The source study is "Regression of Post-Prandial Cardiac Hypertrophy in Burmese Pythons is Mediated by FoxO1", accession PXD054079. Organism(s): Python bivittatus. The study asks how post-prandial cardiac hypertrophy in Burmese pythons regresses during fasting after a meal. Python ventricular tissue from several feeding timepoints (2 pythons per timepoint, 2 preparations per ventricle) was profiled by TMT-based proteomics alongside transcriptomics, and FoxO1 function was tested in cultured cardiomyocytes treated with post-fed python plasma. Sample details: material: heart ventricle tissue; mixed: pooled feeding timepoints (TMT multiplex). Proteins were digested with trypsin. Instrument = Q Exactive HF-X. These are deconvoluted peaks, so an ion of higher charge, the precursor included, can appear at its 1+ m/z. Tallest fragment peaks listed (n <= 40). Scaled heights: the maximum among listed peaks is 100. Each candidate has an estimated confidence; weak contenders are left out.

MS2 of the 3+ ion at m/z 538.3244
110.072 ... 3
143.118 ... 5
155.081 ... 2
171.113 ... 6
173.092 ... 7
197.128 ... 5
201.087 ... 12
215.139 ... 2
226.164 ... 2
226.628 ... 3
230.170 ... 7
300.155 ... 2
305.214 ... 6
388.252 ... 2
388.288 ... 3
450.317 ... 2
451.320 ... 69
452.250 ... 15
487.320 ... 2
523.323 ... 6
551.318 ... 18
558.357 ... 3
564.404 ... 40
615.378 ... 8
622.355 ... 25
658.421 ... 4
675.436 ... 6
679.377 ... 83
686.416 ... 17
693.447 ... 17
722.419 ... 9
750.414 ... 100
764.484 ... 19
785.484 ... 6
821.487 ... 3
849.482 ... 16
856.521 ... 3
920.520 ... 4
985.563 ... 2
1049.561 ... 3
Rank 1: (tmtpro)-M(ox)VAGAVAELK(tmtpro) 0.99
Formula: C59[13C]14H127N13[15N]4O20S | Monoisotopic mass: 1611.9515 Da | Precursor error: -0.1 ppm | Bonds covered: 9 of 9 | Protein match: Malate dehydrogenase (MDH2, A0A9F2WB68) | Observed mass: 1611.951 Da | Order not shown by the fragments: none
Fragment annotation:
110.072 ... 3 <?>
143.118 ... 5 <int(VA-CO)>
155.081 ... 2 <?>
171.113 ... 6 <int(VA)>
173.092 ... 7 <int(AE-CO)>
197.128 ... 5 <?>
201.087 ... 12 <int(AE)>
215.139 ... 2 <?>
226.164 ... 2 <y1 2+>
226.628 ... 3 <?>
230.170 ... 7 <?>
300.155 ... 2 <int(VAE)>
305.214 ... 6 <cleaved tag>
388.252 ... 2 <?>
388.288 ... 3 <?>
450.317 ... 2 <?>
451.320 ... 69 <y1>
452.250 ... 15 <b1>
487.320 ... 2 <b2-CH4SO>
523.323 ... 6 <a2>
551.318 ... 18 <b2>
558.357 ... 3 <b3-CH4SO>
564.404 ... 40 <y2>
615.378 ... 8 <b4-CH4SO>
622.355 ... 25 <b3>
658.421 ... 4 <?>
675.436 ... 6 <y3-H2O>
679.377 ... 83 <b4>
686.416 ... 17 <b5-CH4SO>
693.447 ... 17 <y3>
722.419 ... 9 <a5>
750.414 ... 100 <b5>
764.484 ... 19 <y4>
785.484 ... 6 <b6-CH4SO>
821.487 ... 3 <a6>
849.482 ... 16 <b6>
856.521 ... 3 <b7-CH4SO>
920.520 ... 4 <b7>
985.563 ... 2 <b8-CH4SO>
1049.561 ... 3 <b8>